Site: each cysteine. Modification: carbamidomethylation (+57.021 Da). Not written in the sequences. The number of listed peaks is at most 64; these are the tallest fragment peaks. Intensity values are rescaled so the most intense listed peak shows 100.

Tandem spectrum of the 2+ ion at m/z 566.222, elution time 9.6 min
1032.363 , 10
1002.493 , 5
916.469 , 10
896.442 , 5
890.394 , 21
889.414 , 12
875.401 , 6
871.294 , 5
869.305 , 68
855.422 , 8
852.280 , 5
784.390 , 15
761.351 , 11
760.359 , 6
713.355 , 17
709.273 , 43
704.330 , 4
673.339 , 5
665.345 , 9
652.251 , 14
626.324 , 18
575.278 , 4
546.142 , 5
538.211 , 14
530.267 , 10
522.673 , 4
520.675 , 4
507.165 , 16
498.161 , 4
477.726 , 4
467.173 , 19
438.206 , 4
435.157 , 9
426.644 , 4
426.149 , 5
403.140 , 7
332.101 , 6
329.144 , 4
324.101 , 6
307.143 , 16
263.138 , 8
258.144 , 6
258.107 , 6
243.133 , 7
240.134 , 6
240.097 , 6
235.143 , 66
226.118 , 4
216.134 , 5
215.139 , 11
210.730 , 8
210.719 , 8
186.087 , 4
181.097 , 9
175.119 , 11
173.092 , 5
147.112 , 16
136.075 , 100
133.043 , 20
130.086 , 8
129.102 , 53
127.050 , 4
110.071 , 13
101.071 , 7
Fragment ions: 129.102 y1-H2O | 130.086 y1-NH3 | 133.043 immonium C(cam) | 136.075 immonium Y | 147.112 y1 | 186.087 int NA | 235.143 a2 | 263.138 b2 | 307.143 y2 | 324.101 int YC | 332.101 int CGN | 403.140 int CGNA | 426.644 y7-NH3++ | 435.157 y7++ | 467.173 y3 | 538.211 y4 | 652.251 y5 | 709.273 y6 | 852.280 y7-NH3 | 869.305 y7 | 1032.363 y8
Best hit: VYCGNACCK
Match confidence: almost certain, 99%
Chemical formula: C44H70N14O15S3
Intensity explained: 60%
Order not fixed by the main ion series: none
Probable co-eluting peptide: LEEGSSPNSGR (2+), giving 175.119 y1 | 243.133 b2 | 530.267 y5 | 704.330 y7 | 761.351 y8 | 890.394 y9

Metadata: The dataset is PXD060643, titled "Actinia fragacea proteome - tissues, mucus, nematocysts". Taxonomy: Actinia fragacea. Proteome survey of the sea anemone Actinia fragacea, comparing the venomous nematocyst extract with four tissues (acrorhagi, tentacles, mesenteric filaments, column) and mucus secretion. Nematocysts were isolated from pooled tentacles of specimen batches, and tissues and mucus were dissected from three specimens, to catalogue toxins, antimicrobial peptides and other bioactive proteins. The sample: material: nematocysts; extract: SDT buffer protein extract, trypsin digest. Peptides were generated by digestion with trypsin. Instrument: Q Exactive HF.